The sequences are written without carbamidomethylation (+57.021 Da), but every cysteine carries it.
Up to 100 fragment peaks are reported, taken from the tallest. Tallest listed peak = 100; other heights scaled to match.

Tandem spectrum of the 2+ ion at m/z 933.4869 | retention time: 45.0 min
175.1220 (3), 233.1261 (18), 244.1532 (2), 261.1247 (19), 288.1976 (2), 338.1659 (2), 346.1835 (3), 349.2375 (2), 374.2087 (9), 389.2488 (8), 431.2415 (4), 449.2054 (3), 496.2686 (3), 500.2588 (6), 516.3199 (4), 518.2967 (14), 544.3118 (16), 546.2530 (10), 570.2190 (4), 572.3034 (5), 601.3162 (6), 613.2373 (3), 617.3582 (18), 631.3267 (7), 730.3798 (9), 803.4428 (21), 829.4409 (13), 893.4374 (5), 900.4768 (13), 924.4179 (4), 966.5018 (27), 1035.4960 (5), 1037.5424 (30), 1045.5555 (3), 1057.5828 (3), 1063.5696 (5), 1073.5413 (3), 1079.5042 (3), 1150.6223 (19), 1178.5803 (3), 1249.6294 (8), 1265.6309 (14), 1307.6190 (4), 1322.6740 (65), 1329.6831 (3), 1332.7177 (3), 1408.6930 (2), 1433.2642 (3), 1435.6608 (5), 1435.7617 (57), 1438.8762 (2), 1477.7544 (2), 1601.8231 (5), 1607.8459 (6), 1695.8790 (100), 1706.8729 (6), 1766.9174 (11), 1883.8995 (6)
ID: VAPYLGDLAYWVETLR (0.99)
PTMs: none
Theoretical neutral mass: 1864.9723 Da
Mass error: -7.0 ppm
Matched intensity: 81%
Bonds covered: 14 of 15
Observed mass: 1864.959 Da
Interpreted peaks: 175.1220 y_1, 233.1261 PY-28 internal, 261.1247 PY internal, 288.1976 y_2, 374.2087 PYL internal, 389.2488 y_3, 431.2415 b_4, 449.2054 YLGD internal, 516.3199 a_5, 518.2967 y_4, 544.3118 b_5, 546.2530 PYLGD internal, 601.3162 b_6, 617.3582 y_5, 803.4428 y_6, 829.4409 b_8, 900.4768 b_9, 966.5018 y_7, 1037.5424 y_8, 1045.5555 b_10-18, 1063.5696 b_10, 1150.6223 y_9, 1249.6294 b_11, 1265.6309 y_10, 1322.6740 y_11, 1435.7617 y_12, 1477.7544 b_13, 1695.8790 y_14, 1766.9174 y_15

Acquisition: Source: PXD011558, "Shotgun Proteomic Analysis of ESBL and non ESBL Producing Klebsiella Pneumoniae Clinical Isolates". The sample was taken from Klebsiella pneumoniae subsp. pneumoniae KP5-1. Enzyme used for proteolysis: trypsin. Measurements were performed with TripleTOF 5600 as the instrument.